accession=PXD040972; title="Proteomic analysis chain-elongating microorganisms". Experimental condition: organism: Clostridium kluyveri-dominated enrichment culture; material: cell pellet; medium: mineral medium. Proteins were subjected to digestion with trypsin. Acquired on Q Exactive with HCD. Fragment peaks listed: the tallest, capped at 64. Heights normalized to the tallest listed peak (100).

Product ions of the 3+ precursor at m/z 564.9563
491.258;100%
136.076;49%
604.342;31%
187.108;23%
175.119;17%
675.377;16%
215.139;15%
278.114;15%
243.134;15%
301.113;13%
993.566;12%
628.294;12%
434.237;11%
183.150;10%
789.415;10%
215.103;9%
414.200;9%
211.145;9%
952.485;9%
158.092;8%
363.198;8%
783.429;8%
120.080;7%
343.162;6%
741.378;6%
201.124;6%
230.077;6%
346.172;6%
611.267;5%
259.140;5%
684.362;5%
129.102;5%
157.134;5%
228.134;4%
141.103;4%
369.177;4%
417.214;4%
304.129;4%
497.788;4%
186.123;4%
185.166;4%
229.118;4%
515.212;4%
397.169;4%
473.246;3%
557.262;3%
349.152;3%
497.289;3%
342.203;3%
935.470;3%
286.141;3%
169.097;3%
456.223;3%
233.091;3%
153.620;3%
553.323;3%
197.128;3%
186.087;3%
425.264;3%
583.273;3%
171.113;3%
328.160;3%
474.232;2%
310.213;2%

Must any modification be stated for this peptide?
Yes. To be listed: deamidation on N1.

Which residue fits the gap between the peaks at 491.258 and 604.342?
Difference 113.084, in line with leucine or isoleucine (L/I) (residue mass 113.084).

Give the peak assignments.
imm(Y) 136.08, y1-NH3 158.09, internal LG 171.11, y1 175.12, internal NA 186.09, a2 187.11, b2 215.10, internal IN 228.13, internal ND 230.08, y2-NH3 259.14, internal YN 278.11, internal NDA 301.11, internal IND 343.16, y3-NH3 346.17, internal YNA 349.15, y3 363.20, internal INDA 414.20, y4-NH3 417.21, y4 434.24, y5-H2O 473.25, y5-NH3 474.23, y5 491.26, b5 557.26, y6 604.34, b6-NH3 611.27, b6 628.29, y7 675.38, b7 741.38, y8 789.42, y9 952.49

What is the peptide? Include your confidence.
N[Deamidated]VINDAIYNALGASTR - 95%

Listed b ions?
b2, b5, b6 and b7.

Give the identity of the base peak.
m/z 491.258 represents y5, namely the last 5 residues (GASTR), charge 1+.